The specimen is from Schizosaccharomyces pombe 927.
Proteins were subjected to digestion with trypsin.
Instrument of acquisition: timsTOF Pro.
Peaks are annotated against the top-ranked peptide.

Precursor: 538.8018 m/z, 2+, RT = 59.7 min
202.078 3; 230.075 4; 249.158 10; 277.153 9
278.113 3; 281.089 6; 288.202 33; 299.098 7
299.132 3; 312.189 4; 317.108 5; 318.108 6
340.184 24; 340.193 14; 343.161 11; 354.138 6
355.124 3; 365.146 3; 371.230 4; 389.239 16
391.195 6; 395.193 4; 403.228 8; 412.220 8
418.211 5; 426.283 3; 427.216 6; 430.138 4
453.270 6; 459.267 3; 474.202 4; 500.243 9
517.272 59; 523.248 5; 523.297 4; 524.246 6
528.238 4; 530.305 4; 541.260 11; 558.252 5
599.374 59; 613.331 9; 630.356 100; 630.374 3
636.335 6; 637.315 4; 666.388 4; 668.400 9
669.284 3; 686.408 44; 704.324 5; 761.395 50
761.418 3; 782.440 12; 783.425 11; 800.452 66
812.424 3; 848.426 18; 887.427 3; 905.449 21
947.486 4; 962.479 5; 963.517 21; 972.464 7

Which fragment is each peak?
389.239 y3, 599.374 y5, 686.408 y6, 800.452 y7, 963.517 y8, 277.153 b2, 391.195 b3, 371.230 y3-H2O, 668.400 y6-H2O, 782.440 y7-H2O, 783.425 y7-NH3, 558.252 b5-NH3, 249.158 a2, 299.132 int(NSP), 340.184 int(PIE), 365.146 int(YNS), 412.220 int(NSPI), 427.216 int(SPIE), 453.270 int(PIEI)

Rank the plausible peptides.
  LYNSPIEIK: 0.99
Further peaks fit a co-eluting peptide: DGGSMLNDLR, charge 2, m/z 539.25; its peaks: 230.075 b3, 288.202 y2, 317.108 b4, 403.228 y3, 517.272 y4, 630.356 y5, 761.395 y6, 848.426 y7, 905.449 y8